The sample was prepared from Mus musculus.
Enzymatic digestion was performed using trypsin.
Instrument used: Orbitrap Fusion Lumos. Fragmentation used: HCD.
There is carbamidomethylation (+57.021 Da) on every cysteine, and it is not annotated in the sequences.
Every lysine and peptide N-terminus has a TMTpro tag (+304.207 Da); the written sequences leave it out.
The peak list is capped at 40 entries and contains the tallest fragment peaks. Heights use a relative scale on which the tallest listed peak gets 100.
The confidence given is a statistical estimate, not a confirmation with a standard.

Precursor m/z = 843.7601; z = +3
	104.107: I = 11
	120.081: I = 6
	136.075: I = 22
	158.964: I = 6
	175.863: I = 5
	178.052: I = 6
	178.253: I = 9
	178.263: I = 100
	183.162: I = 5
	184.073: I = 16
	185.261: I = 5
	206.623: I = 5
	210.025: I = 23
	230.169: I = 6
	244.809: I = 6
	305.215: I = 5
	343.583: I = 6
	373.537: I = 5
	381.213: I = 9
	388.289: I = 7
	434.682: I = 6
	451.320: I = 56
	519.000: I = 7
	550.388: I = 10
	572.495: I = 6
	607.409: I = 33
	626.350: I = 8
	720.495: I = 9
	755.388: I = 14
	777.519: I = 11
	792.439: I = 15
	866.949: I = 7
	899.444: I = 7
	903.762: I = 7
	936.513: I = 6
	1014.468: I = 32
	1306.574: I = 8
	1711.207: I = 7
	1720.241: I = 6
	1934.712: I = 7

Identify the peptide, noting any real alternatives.
TGYESGDYEM[Oxidation]LGEGLGVK (99%)

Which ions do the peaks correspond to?
imm Y 136.075, intact tag 305.215, y1+ 451.320, y2+ 550.388, y3+ 607.409, b3+ 626.350, y4+ 720.495, b4+ 755.388, y5+ 777.519, b6+ 899.444, b7+ 1014.468, b9+ 1306.574